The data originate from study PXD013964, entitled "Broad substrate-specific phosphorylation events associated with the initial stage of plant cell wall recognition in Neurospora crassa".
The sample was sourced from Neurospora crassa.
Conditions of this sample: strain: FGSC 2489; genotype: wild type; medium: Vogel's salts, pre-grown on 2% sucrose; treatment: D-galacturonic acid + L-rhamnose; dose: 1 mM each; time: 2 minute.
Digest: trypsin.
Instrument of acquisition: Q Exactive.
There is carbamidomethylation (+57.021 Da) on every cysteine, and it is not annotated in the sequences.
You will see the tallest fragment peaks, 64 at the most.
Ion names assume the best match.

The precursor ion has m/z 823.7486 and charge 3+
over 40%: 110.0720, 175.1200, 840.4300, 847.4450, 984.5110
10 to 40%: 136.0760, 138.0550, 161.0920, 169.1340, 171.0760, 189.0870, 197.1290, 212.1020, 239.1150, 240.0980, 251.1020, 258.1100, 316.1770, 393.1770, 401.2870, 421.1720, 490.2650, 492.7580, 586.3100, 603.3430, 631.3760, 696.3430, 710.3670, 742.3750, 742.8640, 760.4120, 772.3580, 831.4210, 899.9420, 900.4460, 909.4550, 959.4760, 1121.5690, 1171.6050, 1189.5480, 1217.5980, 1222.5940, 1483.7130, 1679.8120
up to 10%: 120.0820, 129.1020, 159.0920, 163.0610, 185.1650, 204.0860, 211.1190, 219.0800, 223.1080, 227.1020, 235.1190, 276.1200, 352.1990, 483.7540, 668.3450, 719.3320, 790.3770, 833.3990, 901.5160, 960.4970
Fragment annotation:
ion	m/z
y1	175.1200
y3	401.2870
y5	631.3760
y6	760.4120
y7	847.4450
y8	984.5110
y8++	492.7580
y9	1121.5690
y10	1222.5940
y12	1483.7130
y12++	742.3750
y14++	840.4300
y16++	959.4760
b2	189.0870
b3	276.1200
b7	790.3770
y8-H2O++	483.7540
y14-H2O++	831.4210
y15-H2O++	899.9420
y15-NH3++	900.4460
b2-H2O	171.0760
b3-H2O	258.1100
b4-H2O	421.1720
b7-H2O	772.3580
a2	161.0920
int PV-CO	169.1340
int PV	197.1290
int TH-CO	211.1190
int SY-CO	223.1080
int HP	235.1190
int TH	239.1150
int SY	251.1020
int LTH	352.1990
int PVFNTH	696.3430
imm H	110.0720
imm F	120.0820
imm Y	136.0760
Top candidate: TSSYLTHPVFNTHHSETELLR [0.90]
PTMs: none | Chemical formula: C109H165N31O35 | Monoisotopic mass: 2468.2084 Da | Matched intensity: 72% | Cleavages seen: 13 of 20 | Observed mass: 2468.224 Da | Stretches of unproven order: T1-S2, Y4-L5, T6-H7, P8-V9, F10-N11, T17-E18